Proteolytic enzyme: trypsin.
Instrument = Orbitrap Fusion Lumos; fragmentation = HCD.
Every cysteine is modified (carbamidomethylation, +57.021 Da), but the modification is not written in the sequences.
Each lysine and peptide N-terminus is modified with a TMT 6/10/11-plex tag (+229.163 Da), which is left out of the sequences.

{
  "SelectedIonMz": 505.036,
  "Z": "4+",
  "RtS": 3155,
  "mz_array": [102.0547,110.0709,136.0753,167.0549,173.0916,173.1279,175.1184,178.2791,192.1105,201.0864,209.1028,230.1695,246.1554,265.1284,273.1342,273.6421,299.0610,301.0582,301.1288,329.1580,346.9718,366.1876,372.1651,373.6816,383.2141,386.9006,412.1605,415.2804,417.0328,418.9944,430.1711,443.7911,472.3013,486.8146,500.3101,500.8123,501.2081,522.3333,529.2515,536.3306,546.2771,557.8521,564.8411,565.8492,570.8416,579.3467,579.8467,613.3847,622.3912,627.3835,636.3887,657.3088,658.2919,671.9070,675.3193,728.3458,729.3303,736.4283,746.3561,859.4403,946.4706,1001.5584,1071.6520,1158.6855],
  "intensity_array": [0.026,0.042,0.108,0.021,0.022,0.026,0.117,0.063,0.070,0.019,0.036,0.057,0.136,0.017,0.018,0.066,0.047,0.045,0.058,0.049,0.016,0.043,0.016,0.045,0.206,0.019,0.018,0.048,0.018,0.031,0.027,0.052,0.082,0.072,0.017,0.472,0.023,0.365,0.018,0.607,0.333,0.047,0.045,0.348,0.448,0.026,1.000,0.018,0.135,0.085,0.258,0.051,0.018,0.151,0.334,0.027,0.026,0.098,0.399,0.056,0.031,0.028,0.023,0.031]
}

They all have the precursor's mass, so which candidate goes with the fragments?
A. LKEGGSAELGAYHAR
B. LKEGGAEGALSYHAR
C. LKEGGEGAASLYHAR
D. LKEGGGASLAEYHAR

LKEGGGASLAEYHAR, option D. Matches among the b and y ions: 10 for A, 10 for B, 10 for C and 22 for D.

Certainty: high
Peak assignments: immonium E = 102.05; immonium H = 110.07; immonium Y = 136.08; internal-AE-CO = 173.09; y1 = 175.12; y3++ = 192.11; internal-AE = 201.09; internal-HA = 209.10; tag ion = 230.17; y2 = 246.16; y4-NH3++ = 265.13; internal-YH-CO = 273.13; y4++ = 273.64; internal-YH = 301.13; y5-H2O++ = 329.16; y3-NH3 = 366.19; internal-YHA = 372.17; y6++ = 373.68; y3 = 383.21; internal-EYH-H2O = 412.16; b3++ = 415.28; internal-EYH = 430.17; b4++ = 443.79; b5++ = 472.30; b6++ = 500.81; internal-AEYH = 501.21; y4-NH3 = 529.25; b7++ = 536.33; y4 = 546.28; b8-H2O++ = 570.84; b8++ = 579.85; b9-H2O++ = 627.38; b9++ = 636.39; y5-H2O = 657.31; y5-NH3 = 658.29; b10++ = 671.91; y5 = 675.32; y6-H2O = 728.35; y6-NH3 = 729.33; b11++ = 736.43; y6 = 746.36; y7 = 859.44; y8 = 946.47; b7 = 1071.65; b8 = 1158.69